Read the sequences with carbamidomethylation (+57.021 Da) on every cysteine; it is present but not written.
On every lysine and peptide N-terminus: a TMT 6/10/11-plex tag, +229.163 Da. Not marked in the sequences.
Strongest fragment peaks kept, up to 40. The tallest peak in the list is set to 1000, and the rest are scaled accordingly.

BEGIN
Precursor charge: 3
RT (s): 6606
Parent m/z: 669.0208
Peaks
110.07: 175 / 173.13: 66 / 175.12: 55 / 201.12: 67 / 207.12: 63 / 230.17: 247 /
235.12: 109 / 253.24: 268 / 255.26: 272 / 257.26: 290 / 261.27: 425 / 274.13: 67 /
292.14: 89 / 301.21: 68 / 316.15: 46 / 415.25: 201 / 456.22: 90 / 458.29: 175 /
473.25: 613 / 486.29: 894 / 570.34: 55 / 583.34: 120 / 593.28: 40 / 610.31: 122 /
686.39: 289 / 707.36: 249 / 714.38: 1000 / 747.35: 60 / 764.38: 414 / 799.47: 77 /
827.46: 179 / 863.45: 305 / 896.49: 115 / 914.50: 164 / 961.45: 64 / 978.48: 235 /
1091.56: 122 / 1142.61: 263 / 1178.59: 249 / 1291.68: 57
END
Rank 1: ANAPMISLDVGPHPSNR, 99%
Modifications: only the fixed ones | Elemental formula: C83[13C]4H142N25[15N]O26S | Precursor error: -0.4 ppm | Bonds covered: 14 of 16 | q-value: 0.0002 | Source protein: Sperm-associated antigen 16 protein (MGAL_10B035257, A0A8B6CBF6) | Taxon: Mytilus galloprovincialis | Precursor neutral mass: 2004.041 Da
Peak labels: [(175.12, "y1"), (473.25, "y4"), (610.31, "y5"), (707.36, "y6"), (764.38, "y7"), (863.45, "y8"), (978.48, "y9"), (1091.56, "y10"), (1178.59, "y11"), (1291.68, "y12"), (301.21, "b1"), (415.25, "b2"), (486.29, "b3"), (583.34, "b4"), (714.38, "b5"), (827.46, "b6"), (914.50, "b7"), (1142.61, "b9"), (456.22, "y4-NH3"), (593.28, "y5-NH3"), (747.35, "y7-NH3"), (961.45, "y9-NH3"), (896.49, "b7-H2O"), (458.29, "a3"), (686.39, "a5"), (799.47, "a6"), (173.13, "int. IS-CO"), (201.12, "int. IS"), (207.12, "int. PH-CO"), (235.12, "int. PH"), (292.14, "int. GPH"), (316.15, "int. SLD"), (110.07, "imm(H)"), (230.17, "intact tag")]

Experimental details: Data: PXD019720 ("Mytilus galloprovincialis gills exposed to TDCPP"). Derived from Mytilus galloprovincialis. Sample details: run type: fraction series; material: gills; mixed conditions: control, solvent control (acetone) and TDCPP 10 µg/L at 7 and 28 days; extract: high pH reversed-phase peptide fraction; fraction: fraction 7. Proteolytic enzyme: trypsin. Measurements were performed with LTQ Orbitrap Elite as the instrument.